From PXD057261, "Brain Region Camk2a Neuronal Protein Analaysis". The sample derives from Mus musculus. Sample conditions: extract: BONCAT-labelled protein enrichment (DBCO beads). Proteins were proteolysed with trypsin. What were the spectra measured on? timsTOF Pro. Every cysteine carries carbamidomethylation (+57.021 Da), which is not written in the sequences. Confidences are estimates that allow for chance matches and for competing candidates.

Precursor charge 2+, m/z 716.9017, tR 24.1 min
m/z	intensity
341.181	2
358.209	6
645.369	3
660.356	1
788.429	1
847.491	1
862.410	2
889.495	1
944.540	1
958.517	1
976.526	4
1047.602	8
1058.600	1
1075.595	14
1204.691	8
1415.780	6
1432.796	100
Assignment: LDFLRPFSVPNK
ID confidence: near certain
Elemental formula: C68H105N17O17
Theoretical neutral mass: 1431.7874 Da
Precursor error: +1.0 ppm
Intensity explained: 94%
Cleavages seen: 7 of 11
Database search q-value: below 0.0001
Organism: Mus musculus
Residues whose order the peaks leave open: F3-L4, P6-F7, P10-K12
Peaks accounted for:
mz,ion
358.21,y3
788.43,y7
944.54,y8
1204.69,y10
660.36,y11(2+)
645.37,b5
889.50,b7
976.53,b8
1075.60,b9
341.18,y3-NH3
958.52,b8-H2O
1047.60,a9
1432.80,prec